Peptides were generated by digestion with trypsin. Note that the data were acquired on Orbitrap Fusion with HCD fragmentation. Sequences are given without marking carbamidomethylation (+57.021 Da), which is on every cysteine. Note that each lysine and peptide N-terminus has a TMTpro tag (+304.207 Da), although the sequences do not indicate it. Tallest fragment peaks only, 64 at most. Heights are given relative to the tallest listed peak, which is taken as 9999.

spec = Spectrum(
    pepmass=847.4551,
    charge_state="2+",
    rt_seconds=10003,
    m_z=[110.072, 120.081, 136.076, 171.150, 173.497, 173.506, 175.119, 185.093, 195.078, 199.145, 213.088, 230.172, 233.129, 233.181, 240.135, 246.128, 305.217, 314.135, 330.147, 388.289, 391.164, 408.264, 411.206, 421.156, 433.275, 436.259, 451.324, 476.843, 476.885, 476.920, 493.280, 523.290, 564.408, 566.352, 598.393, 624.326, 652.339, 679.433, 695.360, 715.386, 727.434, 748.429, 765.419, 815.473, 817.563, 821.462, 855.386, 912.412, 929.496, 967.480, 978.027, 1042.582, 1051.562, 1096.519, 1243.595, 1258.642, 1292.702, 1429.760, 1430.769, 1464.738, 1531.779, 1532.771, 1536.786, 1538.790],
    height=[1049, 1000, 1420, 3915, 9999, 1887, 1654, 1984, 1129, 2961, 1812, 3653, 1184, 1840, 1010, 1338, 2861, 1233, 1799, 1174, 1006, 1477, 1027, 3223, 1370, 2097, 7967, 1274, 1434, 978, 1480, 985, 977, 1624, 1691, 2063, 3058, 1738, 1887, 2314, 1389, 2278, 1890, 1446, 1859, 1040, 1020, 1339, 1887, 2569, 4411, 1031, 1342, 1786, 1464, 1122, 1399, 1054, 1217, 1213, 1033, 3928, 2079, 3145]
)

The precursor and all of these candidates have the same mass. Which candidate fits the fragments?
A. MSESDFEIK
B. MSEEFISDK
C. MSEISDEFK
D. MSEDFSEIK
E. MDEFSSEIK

MSEISDEFK, candidate C. b and y ions that find a matching peak: 8 for A, 8 for B, 12 for C, 8 for D and 5 for E.

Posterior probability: 99%
What each peak is:
451.324 → y1+
598.393 → y2+
727.434 → y3+
929.496 → y5+
1042.582 → y6+
436.259 → b1+
523.290 → b2+
652.339 → b3+
765.419 → b4+
967.480 → b6+
1096.519 → b7+
1243.595 → b8+
408.264 → a1+
120.081 → immonium F
305.217 → whole tag